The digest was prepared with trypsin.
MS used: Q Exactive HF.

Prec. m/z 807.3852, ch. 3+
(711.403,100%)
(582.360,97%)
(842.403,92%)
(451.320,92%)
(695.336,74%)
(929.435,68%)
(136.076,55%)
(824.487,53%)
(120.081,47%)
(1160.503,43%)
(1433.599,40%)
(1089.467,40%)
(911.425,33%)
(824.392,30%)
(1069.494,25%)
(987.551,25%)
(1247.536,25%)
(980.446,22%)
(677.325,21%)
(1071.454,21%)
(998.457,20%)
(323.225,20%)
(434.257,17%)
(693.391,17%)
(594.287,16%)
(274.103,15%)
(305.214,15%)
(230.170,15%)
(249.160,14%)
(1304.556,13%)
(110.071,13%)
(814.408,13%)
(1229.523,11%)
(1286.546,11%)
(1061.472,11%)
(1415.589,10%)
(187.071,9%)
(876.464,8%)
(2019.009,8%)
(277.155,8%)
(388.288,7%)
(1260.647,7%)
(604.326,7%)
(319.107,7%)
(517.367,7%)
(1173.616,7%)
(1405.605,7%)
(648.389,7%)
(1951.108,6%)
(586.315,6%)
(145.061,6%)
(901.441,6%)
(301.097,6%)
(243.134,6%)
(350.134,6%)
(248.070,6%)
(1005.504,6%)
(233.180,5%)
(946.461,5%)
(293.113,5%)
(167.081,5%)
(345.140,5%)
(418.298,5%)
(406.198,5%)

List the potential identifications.
(tmtpro)-EC(cam)TFSC(cam)ASGEYLEMK(tmtpro)
Probability: 0.99

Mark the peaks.
711.40 = y3 | 582.36 = y2 | 842.40 = b4 | 451.32 = y1 | 695.34 = b3 | 929.44 = b5 | 136.08 = immonium Y | 824.49 = y4 | 120.08 = immonium F | 1160.50 = b7 | 1433.60 = b10 | 1089.47 = b6 | 911.43 = b5-H2O | 824.39 = b4-H2O | 987.55 = y5 | 1247.54 = b8 | 677.33 = b3-H2O | 1071.45 = b6-H2O | 434.26 = b1 | 693.39 = y3-H2O | 594.29 = b2 | 274.10 = int SGE | 305.21 = intact tag | 249.16 = int YL-CO | 1304.56 = b9 | 814.41 = a4 | 1229.52 = b8-H2O | 1286.55 = b9-H2O | 1061.47 = a6 | 1415.59 = b10-H2O | 187.07 = int GE | 277.16 = int YL | 1260.65 = y8 | 319.11 = int SC(cam)A | 1173.62 = y7 | 1405.61 = a10 | 145.06 = int SG | 901.44 = a5 | 301.10 = int SC(cam)A-H2O | 243.13 = int LE | 350.13 = int GEY | 248.07 = int SC(cam) | 293.11 = int EY | 345.14 = int ASGE | 406.20 = int EYL

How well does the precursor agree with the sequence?
The theoretical m/z is 807.3858, which gives an error of -0.7 ppm.

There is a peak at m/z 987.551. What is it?
m/z 987.551 represents y5, namely the last 5 residues (YLEMK), charge 1+.